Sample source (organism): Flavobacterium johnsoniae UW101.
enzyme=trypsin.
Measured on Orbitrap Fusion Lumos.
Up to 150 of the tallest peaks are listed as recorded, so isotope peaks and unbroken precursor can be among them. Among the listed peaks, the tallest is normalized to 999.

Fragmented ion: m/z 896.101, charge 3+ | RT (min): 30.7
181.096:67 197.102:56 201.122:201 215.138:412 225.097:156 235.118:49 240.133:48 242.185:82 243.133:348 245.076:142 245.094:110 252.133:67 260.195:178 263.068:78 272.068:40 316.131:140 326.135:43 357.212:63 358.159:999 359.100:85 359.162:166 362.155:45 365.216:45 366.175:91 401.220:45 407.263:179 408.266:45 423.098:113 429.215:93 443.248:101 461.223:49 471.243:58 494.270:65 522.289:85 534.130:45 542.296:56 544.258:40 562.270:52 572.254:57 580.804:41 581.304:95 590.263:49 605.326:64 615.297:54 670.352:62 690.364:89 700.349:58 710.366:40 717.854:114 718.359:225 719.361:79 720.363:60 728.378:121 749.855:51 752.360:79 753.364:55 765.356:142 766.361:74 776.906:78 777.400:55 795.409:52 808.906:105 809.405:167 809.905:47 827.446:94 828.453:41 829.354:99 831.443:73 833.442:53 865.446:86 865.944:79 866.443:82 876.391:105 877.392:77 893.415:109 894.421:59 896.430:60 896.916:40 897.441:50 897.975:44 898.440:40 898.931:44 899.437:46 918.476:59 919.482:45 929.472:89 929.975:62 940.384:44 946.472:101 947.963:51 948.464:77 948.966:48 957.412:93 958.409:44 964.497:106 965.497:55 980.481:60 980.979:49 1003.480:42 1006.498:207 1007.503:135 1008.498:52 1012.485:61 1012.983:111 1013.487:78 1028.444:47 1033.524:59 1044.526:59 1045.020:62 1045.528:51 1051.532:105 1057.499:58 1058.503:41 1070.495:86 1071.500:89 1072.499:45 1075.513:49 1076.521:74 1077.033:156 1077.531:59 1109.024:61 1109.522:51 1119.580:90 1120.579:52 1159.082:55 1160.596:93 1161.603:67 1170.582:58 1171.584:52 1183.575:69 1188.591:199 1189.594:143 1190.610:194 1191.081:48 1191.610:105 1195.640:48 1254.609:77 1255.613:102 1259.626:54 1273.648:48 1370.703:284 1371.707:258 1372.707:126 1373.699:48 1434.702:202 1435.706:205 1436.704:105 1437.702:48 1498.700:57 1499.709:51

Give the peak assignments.
215.138 a2 | 242.185 y2-H2O | 243.133 b2 | 260.195 y2 | 316.131 int PM(ox)A | 357.212 int DIK | 358.159 b3 | 359.162 b3+i | 362.155 int HSH | 366.175 int EVH | 407.263 y3 | 408.266 y3+i | 423.098 int C(cam)M(ox)D | 429.215 int PM(ox)AL | 443.248 a4 | 461.223 int VHSH | 471.243 b4 | 494.270 int KEVH | 522.289 y4 | 542.296 int PM(ox)ALL | 605.326 y5-CH4SO | 670.352 int PM(ox)ALLQ | 710.366 b6-H2O | 717.854 y12-CH4SO²⁺ | 728.378 b6 | 749.855 y12²⁺ | 752.360 b13²⁺ | 765.356 y6-CH4SO | 766.361 y6-CH4SO+i | 808.906 b14²⁺ | 809.405 b14²⁺+i | 809.905 b14²⁺+2i | 827.446 b7 | 828.453 b7+i | 829.354 y6 | 865.446 b15²⁺ | 865.944 b15²⁺+i | 866.443 b15²⁺+2i | 893.415 y7-CH4SO | 894.421 y7-CH4SO+i | 929.472 b16²⁺ | 929.975 b16²⁺+i | 940.384 y7-NH3 | 957.412 y7 | 958.409 y7+i | 964.497 b8 | 965.497 b8+i | 1006.498 y8-CH4SO | 1007.503 y8-CH4SO+i | 1008.498 y8-CH4SO+2i | 1033.524 b9-H2O | 1051.532 b9 | 1070.495 y8 | 1071.500 y8+i | 1072.499 y8+2i | 1119.580 y9-CH4SO | 1120.579 y9-CH4SO+i | 1160.596 a10 | 1161.603 a10+i | 1170.582 b10-H2O | 1171.584 b10-H2O+i | 1183.575 y9 | 1188.591 b10 | 1189.594 b10+i | 1190.610 y10-CH4SO | 1191.610 y10-CH4SO+i | 1254.609 y10 | 1255.613 y10+i | 1434.702 y12-CH4SO | 1435.706 y12-CH4SO+i | 1436.704 y12-CH4SO+2i | 1437.702 y12-CH4SO+3i | 1498.700 y12 | 1499.709 y12+i

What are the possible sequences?
IEDIKEVHSHPM(ox)ALLQC(cam)M(ox)DFLK
Confidence in the match: almost certain

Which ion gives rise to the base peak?
Identity of m/z 358.159: b3 - the first 3 residues (IED), charge 1+.

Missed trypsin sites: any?
It contains 1, located after K5.

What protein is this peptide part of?
prephenate dehydratase (Fjoh_0517, A5FML6), residues 96 to 117.

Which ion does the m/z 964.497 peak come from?
m/z: 964.497 | Ion: b8 | Description: the first 8 residues (IEDIKEVH), charge 1+